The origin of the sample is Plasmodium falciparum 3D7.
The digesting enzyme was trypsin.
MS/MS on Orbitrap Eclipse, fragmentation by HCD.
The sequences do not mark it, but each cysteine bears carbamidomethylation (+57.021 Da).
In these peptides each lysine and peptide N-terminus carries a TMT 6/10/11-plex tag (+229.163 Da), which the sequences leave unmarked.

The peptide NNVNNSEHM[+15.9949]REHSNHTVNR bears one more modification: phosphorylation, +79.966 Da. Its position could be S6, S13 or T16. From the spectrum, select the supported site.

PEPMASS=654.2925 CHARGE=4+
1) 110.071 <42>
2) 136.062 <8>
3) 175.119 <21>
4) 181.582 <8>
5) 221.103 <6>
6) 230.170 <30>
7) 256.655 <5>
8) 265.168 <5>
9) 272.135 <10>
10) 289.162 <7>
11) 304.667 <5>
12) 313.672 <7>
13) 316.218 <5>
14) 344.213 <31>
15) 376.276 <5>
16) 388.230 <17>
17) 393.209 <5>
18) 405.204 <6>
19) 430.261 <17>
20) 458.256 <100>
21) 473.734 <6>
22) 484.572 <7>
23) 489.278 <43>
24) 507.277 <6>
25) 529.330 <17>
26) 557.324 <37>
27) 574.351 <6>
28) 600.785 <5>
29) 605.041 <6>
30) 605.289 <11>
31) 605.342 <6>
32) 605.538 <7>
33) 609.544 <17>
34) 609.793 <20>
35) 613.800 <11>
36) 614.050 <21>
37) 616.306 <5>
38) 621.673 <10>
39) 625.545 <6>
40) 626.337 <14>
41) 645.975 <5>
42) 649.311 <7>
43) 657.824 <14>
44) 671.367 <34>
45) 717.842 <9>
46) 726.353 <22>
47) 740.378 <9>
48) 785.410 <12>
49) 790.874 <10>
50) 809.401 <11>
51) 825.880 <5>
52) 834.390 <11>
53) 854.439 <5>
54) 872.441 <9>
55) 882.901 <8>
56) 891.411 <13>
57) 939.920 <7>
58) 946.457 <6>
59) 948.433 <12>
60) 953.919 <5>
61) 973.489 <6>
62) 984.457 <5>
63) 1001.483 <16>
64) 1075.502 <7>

Placement on S13 fits y4 at 489.278, y5 at 626.337 and y6 at 740.378; placement on T16 does not. When tested against b6 at 872.441 and b7 at 1001.483, the placement at S13 holds and the placement at S6 does not. The modification is on S13: NNVNNSEHM[+15.9949]REHS[+79.9663]NHTVNR.

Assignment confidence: firm, 99%
Peak labels: 110.071 = imm(H), 175.119 = y1, 230.170 = tag ion, 272.135 = y2-17, 289.162 = y2, 304.667 = y5-18^2, 313.672 = y5^2, 316.218 = a1, 344.213 = b1, 388.230 = y3, 405.204 = y7-98^2, 430.261 = a2, 458.256 = b2, 473.734 = y8-98^2, 489.278 = y4, 529.330 = a3, 557.324 = b3, 616.306 = y10-98^2, 626.337 = y5, 671.367 = b4, 740.378 = y6, 785.410 = b5, 809.401 = y7-98, 854.439 = b6-18, 872.441 = b6, 946.457 = y8-98, 973.489 = a7, 984.457 = b7-17, 1001.483 = b7, 1075.502 = y9-98